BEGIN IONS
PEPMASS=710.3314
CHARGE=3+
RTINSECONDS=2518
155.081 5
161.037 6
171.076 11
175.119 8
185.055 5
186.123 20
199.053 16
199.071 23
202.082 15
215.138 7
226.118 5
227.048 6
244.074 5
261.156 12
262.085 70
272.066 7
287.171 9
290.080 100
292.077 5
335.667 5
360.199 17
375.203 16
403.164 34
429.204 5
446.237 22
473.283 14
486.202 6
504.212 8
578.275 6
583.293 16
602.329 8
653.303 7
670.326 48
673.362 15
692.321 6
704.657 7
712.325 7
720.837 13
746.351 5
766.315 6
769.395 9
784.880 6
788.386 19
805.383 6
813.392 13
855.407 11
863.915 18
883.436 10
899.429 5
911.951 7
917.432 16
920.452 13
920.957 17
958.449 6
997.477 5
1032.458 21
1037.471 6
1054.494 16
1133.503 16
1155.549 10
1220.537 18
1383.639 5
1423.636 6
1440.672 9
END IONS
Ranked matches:
1. C(+57.02)ELTGKGPMTGNNVSHANNK | firm
Mods: carbamidomethylation on C1 | Error: -3.1 ppm | Cleavages seen: 16 of 19 | Protein: Large ribosomal subunit protein bL28 (rpmB, Q5LUS9) | Location: 5-24 | Taxon: Ruegeria pomeroyi | Observed mass: 2127.972 Da | Residues whose order the peaks leave open: C1-E2, P8-M9, N19-K20
Annotated peaks:
261.16	y2
375.20	y3
446.24	y4
583.29	y5
670.33	y6
335.67	y6²⁺
769.40	y7
883.44	y8
997.48	y9
1054.49	y10
1155.55	y11
578.28	y11²⁺
1383.64	y13
692.32	y13²⁺
1440.67	y14
720.84	y14²⁺
784.88	y15²⁺
813.39	y16²⁺
863.92	y17²⁺
920.45	y18²⁺
290.08	b2
403.16	b3
504.21	b4
746.35	b7
429.20	y4-NH3
653.30	y6-NH3
1037.47	y10-NH3
1423.64	y14-NH3
712.33	y14-NH3²⁺
855.41	y17-NH3²⁺
911.95	y18-NH3²⁺
272.07	b2-H2O
486.20	b4-H2O
262.09	a2
704.66	parent-NH3³⁺
155.08	int GP
186.12	int GK
215.14	int LT
287.17	int TGK
920.96	y18²⁺ isotope

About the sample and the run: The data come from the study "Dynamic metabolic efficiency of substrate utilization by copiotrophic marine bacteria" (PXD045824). Species listed for the study: Alteromonas macleodii and Ruegeria pomeroyi DSS-3. Recorded for this sample: strain: DSS-3; material: cells; medium: acetate. The protease used was trypsin. Instrument | Orbitrap Fusion.